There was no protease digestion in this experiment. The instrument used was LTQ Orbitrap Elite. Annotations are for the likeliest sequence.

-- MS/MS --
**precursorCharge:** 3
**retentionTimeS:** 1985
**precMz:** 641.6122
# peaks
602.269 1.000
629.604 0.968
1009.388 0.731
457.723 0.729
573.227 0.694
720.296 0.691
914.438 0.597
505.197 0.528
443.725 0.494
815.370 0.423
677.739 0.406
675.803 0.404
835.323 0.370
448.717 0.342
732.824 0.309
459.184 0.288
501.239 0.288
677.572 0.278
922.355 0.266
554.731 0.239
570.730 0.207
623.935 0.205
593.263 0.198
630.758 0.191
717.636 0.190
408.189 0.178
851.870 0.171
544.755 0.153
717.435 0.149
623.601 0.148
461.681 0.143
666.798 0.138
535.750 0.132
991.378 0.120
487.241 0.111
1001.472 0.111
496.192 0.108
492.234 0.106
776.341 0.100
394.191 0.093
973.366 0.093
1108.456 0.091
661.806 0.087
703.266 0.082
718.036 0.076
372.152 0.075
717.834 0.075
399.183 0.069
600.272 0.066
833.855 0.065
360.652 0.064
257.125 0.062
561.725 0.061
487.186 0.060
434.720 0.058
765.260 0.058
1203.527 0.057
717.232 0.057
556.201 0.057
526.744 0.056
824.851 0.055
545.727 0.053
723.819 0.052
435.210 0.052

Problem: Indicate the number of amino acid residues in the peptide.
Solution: A total of 17 residues.

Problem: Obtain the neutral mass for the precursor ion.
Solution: 1921.815 Da, calculated as (m/z − 1.00728) × 3.

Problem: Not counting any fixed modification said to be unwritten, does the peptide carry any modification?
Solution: No, there is none to report.

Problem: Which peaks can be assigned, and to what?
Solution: 257.13 [y2 +TH], 372.15 [y3 +D], 459.18 [y4 +S], 573.23 [y5 +N], 720.30 [y6 +F], 360.65 [y6++], 835.32 [y7 +D], 922.36 [y8 +S], 461.68 [y8++], 1009.39 [y9 +S], 505.20 [y9++], 1108.46 [y10 +V], 554.73 [y10++], 851.87 [y15++], 815.37 [b7], 408.19 [b7++], 914.44 [b8 +V], 457.72 [b8++], 1001.47 [b9 +S], 501.24 [b9++], 544.76 [b10++ +S], 1203.53 [b11 +D], 602.27 [b11++], 675.80 [b12++ +F], 732.82 [b13++ +N], 776.34 [b14++ +S], 833.86 [b15++ +D], 556.20 [y5-NH3], 703.27 [y6-NH3], 991.38 [y9-H2O], 496.19 [y9-H2O++], 545.73 [y10-H2O++], 399.18 [b7-H2O++], 448.72 [b8-H2O++], 492.23 [b9-H2O++], 535.75 [b10-H2O++], 593.26 [b11-H2O++], 666.80 [b12-H2O++], 723.82 [b13-H2O++], 824.85 [b15-H2O++]

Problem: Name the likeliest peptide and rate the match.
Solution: GYTEHQVVSSDFNSDTH
Assignment confidence: 0.99